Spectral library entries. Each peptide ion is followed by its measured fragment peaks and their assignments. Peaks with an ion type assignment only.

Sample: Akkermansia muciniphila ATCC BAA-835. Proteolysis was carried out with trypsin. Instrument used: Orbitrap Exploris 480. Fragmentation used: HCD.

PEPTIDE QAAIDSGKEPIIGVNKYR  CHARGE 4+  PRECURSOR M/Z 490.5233
101.071 / 36 "a1"
136.076 / 100 "immonium Y"
175.118 / 14 "y1"
368.707 / 8 "y6^2"
425.247 / 14 "y7^2"
441.720 / 8 "b9-18^2"
442.223 / 8 "b9-18^2+i"
466.270 / 10 "y3"
481.240 / 22 "b5-18"
487.608 / 12 "y13^3"
487.941 / 13 "y13^3+i"
525.950 / 19 "y14^3"
546.779 / 14 "b11-18^2"
585.832 / 9 "y10-18^2"
640.837 / 7 "b13^2"
641.343 / 8 "b13^2+i"
679.382 / 7 "y5"
736.411 / 43 "y6"
788.421 / 14 "y14^2"
849.487 / 14 "y7"
1059.622 / 8 "y9"
Estimated confidence: 99%